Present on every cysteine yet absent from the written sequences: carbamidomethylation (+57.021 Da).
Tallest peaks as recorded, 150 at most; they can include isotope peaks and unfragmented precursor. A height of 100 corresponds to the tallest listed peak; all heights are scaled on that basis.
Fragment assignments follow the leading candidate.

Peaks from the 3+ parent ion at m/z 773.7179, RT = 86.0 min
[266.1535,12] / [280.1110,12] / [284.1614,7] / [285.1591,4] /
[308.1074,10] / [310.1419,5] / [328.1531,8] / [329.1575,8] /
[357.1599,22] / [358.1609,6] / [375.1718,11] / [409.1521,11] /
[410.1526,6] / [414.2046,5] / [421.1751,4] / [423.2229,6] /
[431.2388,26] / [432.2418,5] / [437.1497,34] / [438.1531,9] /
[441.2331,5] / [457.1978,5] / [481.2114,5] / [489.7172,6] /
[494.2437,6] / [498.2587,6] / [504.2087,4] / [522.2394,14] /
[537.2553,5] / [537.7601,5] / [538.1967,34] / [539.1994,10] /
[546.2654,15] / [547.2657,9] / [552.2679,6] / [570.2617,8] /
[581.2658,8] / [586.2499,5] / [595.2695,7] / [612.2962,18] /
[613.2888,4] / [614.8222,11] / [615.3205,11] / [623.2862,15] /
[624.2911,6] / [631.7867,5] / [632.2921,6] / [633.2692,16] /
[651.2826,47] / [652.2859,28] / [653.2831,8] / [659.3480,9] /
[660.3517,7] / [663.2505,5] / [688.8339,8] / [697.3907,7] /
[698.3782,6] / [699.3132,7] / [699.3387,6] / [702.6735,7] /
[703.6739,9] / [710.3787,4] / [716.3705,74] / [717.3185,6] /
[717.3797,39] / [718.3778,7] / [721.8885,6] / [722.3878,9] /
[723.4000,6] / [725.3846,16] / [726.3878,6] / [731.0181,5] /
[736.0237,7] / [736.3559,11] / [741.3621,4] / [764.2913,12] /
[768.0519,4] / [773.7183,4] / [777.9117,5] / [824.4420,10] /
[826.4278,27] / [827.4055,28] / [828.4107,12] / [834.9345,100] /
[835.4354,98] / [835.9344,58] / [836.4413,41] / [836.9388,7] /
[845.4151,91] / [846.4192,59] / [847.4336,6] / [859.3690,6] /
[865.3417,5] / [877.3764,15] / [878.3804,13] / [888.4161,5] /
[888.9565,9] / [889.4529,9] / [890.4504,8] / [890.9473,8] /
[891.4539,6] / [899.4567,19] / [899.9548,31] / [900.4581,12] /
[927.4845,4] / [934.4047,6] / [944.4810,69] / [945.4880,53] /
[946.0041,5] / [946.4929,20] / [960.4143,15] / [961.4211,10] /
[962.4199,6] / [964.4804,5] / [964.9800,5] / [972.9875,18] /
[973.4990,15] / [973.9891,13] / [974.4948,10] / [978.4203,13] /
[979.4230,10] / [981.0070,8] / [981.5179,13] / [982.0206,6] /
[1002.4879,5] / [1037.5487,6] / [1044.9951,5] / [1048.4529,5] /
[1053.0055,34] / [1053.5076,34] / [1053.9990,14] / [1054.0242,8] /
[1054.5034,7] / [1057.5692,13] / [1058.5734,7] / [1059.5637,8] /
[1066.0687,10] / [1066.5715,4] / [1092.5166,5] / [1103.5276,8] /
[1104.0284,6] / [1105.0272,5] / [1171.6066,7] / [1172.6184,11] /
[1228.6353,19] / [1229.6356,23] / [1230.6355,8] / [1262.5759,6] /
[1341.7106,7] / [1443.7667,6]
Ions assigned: {"431.24": "y3+", "546.27": "y4+", "659.35": "y5+", "716.37": "y6+", "845.42": "y7+", "944.48": "y8+", "1057.57": "y9+", "1171.61": "y10+", "1228.64": "y11+", "614.82": "y11++", "1341.71": "y12+", "721.89": "y13++", "834.93": "y15++", "899.46": "y16++", "972.99": "y17++", "1053.01": "y18++", "1103.53": "y19++", "736.02": "y19+++", "375.17": "b3+", "522.24": "b4+", "651.28": "b5+", "877.38": "b7+", "978.42": "b8+", "1262.58": "b11+", "699.34": "y6-NH3+", "827.41": "y7-H2O+", "414.20": "y7-H2O++", "826.43": "y15-NH3++", "964.48": "y17-NH3++", "357.16": "b3-H2O+", "633.27": "b5-H2O+", "859.37": "b7-H2O+", "960.41": "b8-H2O+", "494.24": "a4+", "623.29": "a5+", "768.05": "p-NH3+++", "773.72": "p+++", "280.11": "internal CF-CO", "308.11": "internal CF", "310.14": "internal PET-H2O", "328.15": "internal PET", "409.15": "internal TCF", "437.15": "internal CFE", "441.23": "internal PETI", "498.26": "internal PETIG", "538.20": "internal TCFE", "612.30": "internal PETIGN", "358.16": "b3-H2O+ 13C", "410.15": "internal TCF 13C", "432.24": "y3+ 13C", "438.15": "internal CFE 13C", "539.20": "internal TCFE 13C", "547.27": "y4+ 13C", "615.32": "y11++ 13C", "624.29": "a5+ 13C", "652.29": "b5+ 13C", "653.28": "b5+ 13C2", "660.35": "y5+ 13C", "717.38": "y6+ 13C", "718.38": "y6+ 13C2", "722.39": "y13++ 13C", "736.36": "y19+++ 13C", "828.41": "y7-H2O+ 13C", "835.44": "y15++ 13C", "835.93": "y15++ 13C2", "836.44": "y15++ 13C3", "846.42": "y7+ 13C", "878.38": "b7+ 13C", "899.95": "y16++ 13C", "900.46": "y16++ 13C2", "945.49": "y8+ 13C", "946.49": "y8+ 13C2", "961.42": "b8-H2O+ 13C", "962.42": "b8-H2O+ 13C2", "964.98": "y17-NH3++ 13C", "979.42": "b8+ 13C", "1053.51": "y18++ 13C", "1058.57": "y9+ 13C", "1104.03": "y19++ 13C", "1229.64": "y11+ 13C", "1230.64": "y11+ 13C2"}
Top candidate: ITCFEPETIGNLVEGLDFHK
Estimated probability: 99%
Modified residues: only the fixed ones
Mass error: +2.8 ppm
Intensity explained: 77%
Order not shown by the fragments: P6-E7, F18-K20

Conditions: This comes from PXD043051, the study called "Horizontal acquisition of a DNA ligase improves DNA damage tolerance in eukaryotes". The sample derives from Adineta vaga. Sample conditions: material: whole animal soluble protein extract. The digesting enzyme was trypsin. Source instrument: timsTOF Pro.